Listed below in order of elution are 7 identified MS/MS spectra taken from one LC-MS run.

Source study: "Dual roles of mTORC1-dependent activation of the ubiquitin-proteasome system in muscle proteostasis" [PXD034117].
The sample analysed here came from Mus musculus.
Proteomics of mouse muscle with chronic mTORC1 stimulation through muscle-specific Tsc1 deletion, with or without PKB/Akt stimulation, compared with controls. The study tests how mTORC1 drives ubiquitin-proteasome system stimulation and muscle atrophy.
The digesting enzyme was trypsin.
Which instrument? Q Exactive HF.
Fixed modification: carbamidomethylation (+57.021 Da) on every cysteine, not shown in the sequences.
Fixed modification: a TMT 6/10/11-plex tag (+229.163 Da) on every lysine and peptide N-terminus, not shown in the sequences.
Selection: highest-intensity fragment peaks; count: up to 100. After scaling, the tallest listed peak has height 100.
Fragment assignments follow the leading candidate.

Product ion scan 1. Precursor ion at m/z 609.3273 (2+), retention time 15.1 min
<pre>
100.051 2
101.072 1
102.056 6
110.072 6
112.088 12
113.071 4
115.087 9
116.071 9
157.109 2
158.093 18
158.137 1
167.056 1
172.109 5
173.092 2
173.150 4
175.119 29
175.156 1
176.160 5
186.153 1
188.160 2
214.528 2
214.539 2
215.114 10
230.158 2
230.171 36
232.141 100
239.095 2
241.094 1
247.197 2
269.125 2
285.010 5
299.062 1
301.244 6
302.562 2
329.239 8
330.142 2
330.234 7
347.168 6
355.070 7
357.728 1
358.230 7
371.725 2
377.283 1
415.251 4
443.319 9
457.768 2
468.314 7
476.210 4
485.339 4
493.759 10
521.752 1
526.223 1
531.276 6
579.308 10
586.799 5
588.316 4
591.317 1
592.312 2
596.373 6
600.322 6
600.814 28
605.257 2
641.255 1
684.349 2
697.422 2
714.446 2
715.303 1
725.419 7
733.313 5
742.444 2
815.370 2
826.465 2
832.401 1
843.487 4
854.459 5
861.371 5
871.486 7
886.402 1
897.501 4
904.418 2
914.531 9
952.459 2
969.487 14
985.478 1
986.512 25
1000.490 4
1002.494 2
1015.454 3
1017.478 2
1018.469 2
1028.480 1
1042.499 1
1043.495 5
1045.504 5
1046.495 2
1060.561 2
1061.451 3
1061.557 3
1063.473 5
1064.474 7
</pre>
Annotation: y1 (175.119), y2 (232.141), y3 (347.168), y4 (476.210), y5 (605.257), y6 (733.313), b1 (329.239), b2 (485.339), b4 (742.444), b4++ (371.725), b5 (871.486), b6 (986.512), b6++ (493.759), y1-H2O (157.109), y1-NH3 (158.093), y2-NH3 (215.114), y3-NH3 (330.142), y6-H2O (715.303), b2-NH3 (468.314), b3-NH3 (596.373), b4-NH3 (725.419), b5-NH3 (854.459), b6-NH3 (969.487), a1 (301.244), a4 (714.446), a5 (843.487), prec-H2O++ (600.322), prec-NH3++ (600.814), imm. Q (101.072), imm. E (102.056), imm. R-NH3 (112.088), whole tag (230.171)
Candidate: VRQEEDGR
ID confidence: 99%
Mods: only the fixed ones; Formula: C46[13C]4H85N16[15N]O18; Theoretical neutral mass: 1216.6363 Da; Backbone bonds with an ion: 7 of 7

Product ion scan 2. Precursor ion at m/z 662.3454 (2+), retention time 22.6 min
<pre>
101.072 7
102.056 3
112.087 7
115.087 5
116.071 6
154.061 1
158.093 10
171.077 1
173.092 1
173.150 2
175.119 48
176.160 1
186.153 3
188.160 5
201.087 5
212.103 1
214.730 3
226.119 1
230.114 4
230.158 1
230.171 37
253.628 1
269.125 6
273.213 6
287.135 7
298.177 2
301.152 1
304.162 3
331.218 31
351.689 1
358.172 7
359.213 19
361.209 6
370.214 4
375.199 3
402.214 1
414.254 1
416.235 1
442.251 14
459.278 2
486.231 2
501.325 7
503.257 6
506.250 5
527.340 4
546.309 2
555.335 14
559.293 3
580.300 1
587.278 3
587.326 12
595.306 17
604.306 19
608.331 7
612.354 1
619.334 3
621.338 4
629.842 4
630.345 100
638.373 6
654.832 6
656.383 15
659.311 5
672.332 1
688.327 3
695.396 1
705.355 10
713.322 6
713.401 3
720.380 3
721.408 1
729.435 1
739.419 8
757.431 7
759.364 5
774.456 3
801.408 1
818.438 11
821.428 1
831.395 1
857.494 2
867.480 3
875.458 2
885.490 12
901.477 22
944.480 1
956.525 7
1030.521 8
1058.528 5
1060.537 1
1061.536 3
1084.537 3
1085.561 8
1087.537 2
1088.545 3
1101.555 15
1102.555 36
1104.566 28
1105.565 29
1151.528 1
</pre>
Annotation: y1 (175.119), y2 (304.162), y3 (375.199), y4 (503.257), y5 (604.306), y6 (705.355), y7 (818.438), b1 (359.213), b2 (506.250), b3 (619.334), b4 (720.380), b5 (821.428), y1-NH3 (158.093), y2-NH3 (287.135), y3-NH3 (358.172), y4-NH3 (486.231), y5-NH3 (587.278), y6-NH3 (688.327), y7-NH3 (801.408), y8-CH4SO (901.477), b2-CH4SO (442.251), b3-CH4SO (555.335), b4-CH4SO (656.383), b5-CH4SO (757.431), b6-CH4SO (885.490), b7-CH4SO (956.525), a1 (331.218), prec-CH4SO++ (630.345), internal TQA (301.152), imm. Q (101.072), imm. E (102.056), imm. R-NH3 (112.087), whole tag (230.171)
Candidate: EM[Oxidation]LTTQAER
ID confidence: 99%
Mods: oxidation on M2; Formula: C51[13C]4H95N14[15N]O20S; Theoretical neutral mass: 1322.6703 Da; Backbone bonds with an ion: 8 of 8

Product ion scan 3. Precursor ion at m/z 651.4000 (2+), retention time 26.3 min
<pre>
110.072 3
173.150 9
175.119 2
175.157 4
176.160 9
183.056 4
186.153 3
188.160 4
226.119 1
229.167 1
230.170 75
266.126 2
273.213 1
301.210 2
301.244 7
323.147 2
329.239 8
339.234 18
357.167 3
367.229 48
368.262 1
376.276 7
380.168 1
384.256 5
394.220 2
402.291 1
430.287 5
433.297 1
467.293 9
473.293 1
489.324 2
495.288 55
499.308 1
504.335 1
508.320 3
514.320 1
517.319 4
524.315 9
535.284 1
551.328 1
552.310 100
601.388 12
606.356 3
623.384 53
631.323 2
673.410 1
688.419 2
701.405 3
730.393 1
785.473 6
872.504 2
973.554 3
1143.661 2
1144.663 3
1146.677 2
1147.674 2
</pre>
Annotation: y1 (376.276), y2 (504.335), y3 (601.388), y4 (688.419), y5 (785.473), y6 (872.504), y7 (973.554), b1 (329.239), b2 (430.287), b3 (517.319), b5 (701.405), b3-H2O (499.308), a1 (301.244), a2 (402.291), a3 (489.324), a5 (673.410), whole tag (230.170)
Candidate: VTSPSPQK
ID confidence: 90%
Mods: only the fixed ones; Formula: C52[13C]8H102N12[15N]2O17; Theoretical neutral mass: 1300.7756 Da; Backbone bonds with an ion: 7 of 7

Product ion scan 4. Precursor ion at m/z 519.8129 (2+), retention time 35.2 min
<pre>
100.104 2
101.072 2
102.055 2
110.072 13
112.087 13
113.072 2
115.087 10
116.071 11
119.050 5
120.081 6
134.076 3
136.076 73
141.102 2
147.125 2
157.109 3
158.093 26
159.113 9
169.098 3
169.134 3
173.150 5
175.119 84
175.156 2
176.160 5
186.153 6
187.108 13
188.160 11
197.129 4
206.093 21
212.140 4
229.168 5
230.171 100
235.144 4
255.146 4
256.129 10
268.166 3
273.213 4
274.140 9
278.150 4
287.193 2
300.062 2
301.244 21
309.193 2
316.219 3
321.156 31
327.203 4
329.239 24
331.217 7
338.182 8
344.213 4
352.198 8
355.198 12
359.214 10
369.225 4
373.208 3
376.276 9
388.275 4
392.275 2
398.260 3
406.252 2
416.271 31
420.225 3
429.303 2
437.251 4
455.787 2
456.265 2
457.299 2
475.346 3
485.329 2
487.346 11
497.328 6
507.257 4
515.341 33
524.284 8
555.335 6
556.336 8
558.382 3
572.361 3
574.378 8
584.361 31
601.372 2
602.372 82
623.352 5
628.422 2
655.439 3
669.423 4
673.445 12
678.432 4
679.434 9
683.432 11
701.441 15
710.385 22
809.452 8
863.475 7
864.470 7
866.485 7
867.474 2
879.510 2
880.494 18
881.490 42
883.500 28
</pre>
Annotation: y1 (175.119), y2 (338.182), y3 (437.251), y4 (524.284), y5 (623.352), y6 (710.385), b1 (329.239), b2 (416.271), b3 (515.341), b4 (602.372), b5 (701.441), y1-H2O (157.109), y1-NH3 (158.093), y2-NH3 (321.156), y3-NH3 (420.225), y4-NH3 (507.257), b2-H2O (398.260), b3-H2O (497.328), b4-H2O (584.361), b5-H2O (683.432), a1 (301.244), a2 (388.275), a3 (487.346), a4 (574.378), a5 (673.445), internal SV-CO (159.113), internal SV-H2O (169.098), internal SV (187.108), internal SVS-H2O (256.129), internal SVS (274.140), internal SVSV (373.208), imm. R-NH3 (112.087), imm. Y (136.076), whole tag (230.171)
Candidate: VSVSVYR
ID confidence: 99%
Mods: only the fixed ones; Formula: C44[13C]4H80N11[15N]O13; Theoretical neutral mass: 1037.6072 Da; Backbone bonds with an ion: 6 of 6

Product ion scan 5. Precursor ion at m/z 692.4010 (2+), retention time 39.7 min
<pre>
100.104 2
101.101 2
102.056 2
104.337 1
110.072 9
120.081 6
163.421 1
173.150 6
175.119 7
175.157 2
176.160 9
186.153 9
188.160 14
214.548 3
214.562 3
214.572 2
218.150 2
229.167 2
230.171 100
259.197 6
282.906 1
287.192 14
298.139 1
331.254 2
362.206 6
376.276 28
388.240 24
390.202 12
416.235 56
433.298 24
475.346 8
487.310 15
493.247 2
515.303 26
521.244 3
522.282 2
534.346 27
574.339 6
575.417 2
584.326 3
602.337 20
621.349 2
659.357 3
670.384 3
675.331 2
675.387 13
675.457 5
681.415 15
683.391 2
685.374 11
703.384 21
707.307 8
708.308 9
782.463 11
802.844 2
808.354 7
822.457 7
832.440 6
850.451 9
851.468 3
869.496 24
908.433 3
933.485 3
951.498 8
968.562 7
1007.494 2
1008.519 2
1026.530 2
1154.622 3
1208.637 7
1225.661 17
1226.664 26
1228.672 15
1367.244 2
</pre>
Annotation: y1 (376.276), y2 (433.298), y3 (534.346), y4 (681.415), y5 (782.463), y6 (869.496), y7 (968.562), b1 (287.192), b2 (416.235), b3 (515.303), b4 (602.337), b5 (703.384), b6 (850.451), b7 (951.498), b8 (1008.519), b4-H2O (584.326), b5-H2O (685.374), b6-H2O (832.440), b7-H2O (933.485), a1 (259.197), a2 (388.240), a3 (487.310), a4 (574.339), a5 (675.387), a6 (822.457), prec-H2O++ (683.391), imm. E (102.056), imm. F (120.081), whole tag (230.171)
Candidate: GEVSTFTGK
ID confidence: 99%
Mods: only the fixed ones; Formula: C56[13C]8H104N12[15N]2O19; Theoretical neutral mass: 1382.7811 Da; Backbone bonds with an ion: 8 of 8

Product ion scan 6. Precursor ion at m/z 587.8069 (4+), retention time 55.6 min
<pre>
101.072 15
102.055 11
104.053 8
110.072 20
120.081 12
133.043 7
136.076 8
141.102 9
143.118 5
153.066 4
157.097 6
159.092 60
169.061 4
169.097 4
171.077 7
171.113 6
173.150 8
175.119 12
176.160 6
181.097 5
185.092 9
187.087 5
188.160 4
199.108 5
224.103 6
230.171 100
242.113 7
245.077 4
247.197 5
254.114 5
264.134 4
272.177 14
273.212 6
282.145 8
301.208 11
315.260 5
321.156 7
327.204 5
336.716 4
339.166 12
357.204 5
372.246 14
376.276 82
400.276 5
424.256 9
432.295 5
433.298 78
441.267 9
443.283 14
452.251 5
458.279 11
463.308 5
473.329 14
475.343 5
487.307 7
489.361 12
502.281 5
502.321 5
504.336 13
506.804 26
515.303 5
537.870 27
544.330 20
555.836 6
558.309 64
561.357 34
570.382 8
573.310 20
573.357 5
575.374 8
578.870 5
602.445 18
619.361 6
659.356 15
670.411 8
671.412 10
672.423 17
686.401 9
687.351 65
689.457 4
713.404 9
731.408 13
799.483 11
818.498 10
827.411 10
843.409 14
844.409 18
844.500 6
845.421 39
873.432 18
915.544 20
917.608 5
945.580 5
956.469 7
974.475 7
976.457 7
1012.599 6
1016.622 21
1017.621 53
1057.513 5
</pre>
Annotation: y1 (376.276), y2 (433.298), y3 (561.357), y6 (818.498), y7 (915.544), y7++ (458.279), y8 (1012.599), y8++ (506.804), b1 (301.208), b2 (372.246), b3 (443.283), b4 (558.309), b5 (687.351), b6 (873.432), b7 (974.475), y3-NH3 (544.330), b7-H2O (956.469), b8-H2O (1057.513), a1 (273.212), a5 (659.356), internal PSG-H2O (224.103), internal PSG (242.113), internal PPS-H2O (264.134), internal PPS (282.145), internal PPSG (339.166), internal PPSGL (452.251), imm. Q (101.072), imm. E (102.055), imm. C(cam) (133.043), imm. W (159.092), whole tag (230.171)
Candidate: AAADEWTTCTPPSGLQGK
ID confidence: 99%
Mods: only the fixed ones; Formula: C96[13C]8H164N24[15N]2O33S; Theoretical neutral mass: 2347.1884 Da; Backbone bonds with an ion: 13 of 17

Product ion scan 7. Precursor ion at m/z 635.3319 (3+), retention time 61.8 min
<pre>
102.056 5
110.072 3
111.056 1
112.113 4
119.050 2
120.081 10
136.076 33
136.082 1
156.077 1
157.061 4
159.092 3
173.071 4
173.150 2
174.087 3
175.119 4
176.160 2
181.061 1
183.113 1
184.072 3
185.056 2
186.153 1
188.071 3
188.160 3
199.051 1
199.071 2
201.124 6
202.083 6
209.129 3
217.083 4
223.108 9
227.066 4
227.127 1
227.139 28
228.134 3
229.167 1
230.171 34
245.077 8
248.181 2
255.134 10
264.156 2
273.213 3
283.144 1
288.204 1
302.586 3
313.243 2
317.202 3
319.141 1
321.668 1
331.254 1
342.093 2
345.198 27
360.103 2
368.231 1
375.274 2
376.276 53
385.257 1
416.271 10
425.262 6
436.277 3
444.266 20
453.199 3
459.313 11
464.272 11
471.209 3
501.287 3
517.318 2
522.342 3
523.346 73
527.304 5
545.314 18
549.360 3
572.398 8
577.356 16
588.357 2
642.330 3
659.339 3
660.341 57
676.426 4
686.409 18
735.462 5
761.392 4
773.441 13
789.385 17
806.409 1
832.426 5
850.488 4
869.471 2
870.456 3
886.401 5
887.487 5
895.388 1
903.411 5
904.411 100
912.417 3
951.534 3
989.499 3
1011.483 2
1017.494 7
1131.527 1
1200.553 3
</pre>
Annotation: y1 (376.276), y2 (523.346), y3 (686.409), y4 (773.441), y5 (887.487), b1 (345.198), b2 (444.266), b3 (545.314), b4 (660.341), b5 (789.385), b6 (904.411), b7 (1017.494), y5-H2O (869.471), y5-NH3 (870.456), b3-H2O (527.304), b4-H2O (642.330), b6-H2O (886.401), b9-H2O (1200.553), a1 (317.202), a2 (416.271), a3 (517.318), a5 (761.392), a7 (989.499), internal NS-CO (174.087), internal VT-H2O (183.113), internal NS-H2O (184.072), internal TD-H2O (199.071), internal VT (201.124), internal NS (202.083), internal TD (217.083), internal DE-H2O (227.066), internal LN (228.134), internal DE (245.077), internal DED-H2O (342.093), internal DED (360.103), imm. E (102.056), imm. F (120.081), imm. Y (136.076), whole tag (230.171)
Candidate: DVTDEDLNSYFK
ID confidence: 99%
Mods: only the fixed ones; Formula: C79[13C]8H132N16[15N]2O29; Theoretical neutral mass: 1902.9617 Da; Backbone bonds with an ion: 11 of 11